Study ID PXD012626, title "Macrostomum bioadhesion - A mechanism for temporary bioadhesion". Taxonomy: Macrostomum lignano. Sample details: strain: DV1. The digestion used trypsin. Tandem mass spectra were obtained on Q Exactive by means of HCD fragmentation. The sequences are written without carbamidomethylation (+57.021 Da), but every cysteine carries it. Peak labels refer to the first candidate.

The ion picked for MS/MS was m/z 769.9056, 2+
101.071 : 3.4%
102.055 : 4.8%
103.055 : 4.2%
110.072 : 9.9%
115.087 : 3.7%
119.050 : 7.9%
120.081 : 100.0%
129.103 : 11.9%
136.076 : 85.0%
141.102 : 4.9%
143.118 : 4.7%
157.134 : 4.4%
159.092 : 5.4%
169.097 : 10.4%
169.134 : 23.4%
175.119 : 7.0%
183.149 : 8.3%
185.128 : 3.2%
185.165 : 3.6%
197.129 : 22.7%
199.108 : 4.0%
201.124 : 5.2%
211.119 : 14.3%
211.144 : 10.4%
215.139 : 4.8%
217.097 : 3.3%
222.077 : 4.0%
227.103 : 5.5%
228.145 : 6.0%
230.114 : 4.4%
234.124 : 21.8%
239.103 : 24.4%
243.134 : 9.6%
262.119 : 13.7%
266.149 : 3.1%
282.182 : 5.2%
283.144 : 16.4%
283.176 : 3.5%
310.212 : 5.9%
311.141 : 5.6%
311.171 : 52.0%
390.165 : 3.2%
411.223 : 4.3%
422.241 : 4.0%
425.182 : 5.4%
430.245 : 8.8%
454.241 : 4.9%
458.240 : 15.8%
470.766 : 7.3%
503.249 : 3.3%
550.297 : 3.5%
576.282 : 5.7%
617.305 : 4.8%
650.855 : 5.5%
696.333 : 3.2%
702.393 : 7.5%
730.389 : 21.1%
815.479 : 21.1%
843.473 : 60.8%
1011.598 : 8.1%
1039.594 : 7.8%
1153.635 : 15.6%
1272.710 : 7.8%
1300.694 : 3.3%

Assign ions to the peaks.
{"y2": 239.10, "y6": 696.33, "b2": 228.15, "b4": 454.24, "b5": 617.31, "b6": 730.39, "b7": 843.47, "b7²⁺": 422.24, "b8²⁺": 470.77, "b9": 1039.59, "b10": 1153.64, "b11": 1300.69, "b11²⁺": 650.86, "b2-NH3": 211.12, "a6": 702.39, "a7": 815.48, "a9": 1011.60, "a11": 1272.71, "PV-CO internal": 169.13, "LP-CO internal": 183.15, "PV internal": 197.13, "PE-CO internal": 199.11, "LP internal": 211.14, "PE internal": 227.10, "NF-CO internal": 234.12, "NF internal": 262.12, "FY-CO internal": 283.14, "LPV internal": 310.21, "FY internal": 311.14, "PVN internal": 311.17, "PEY internal": 390.17, "NFY internal": 425.18, "PVNF internal": 458.24, "PEYL internal": 503.25, "immonium E": 102.06, "immonium F": 120.08, "immonium Y": 136.08}

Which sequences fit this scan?
ARPEYLLPVNFYG - 99%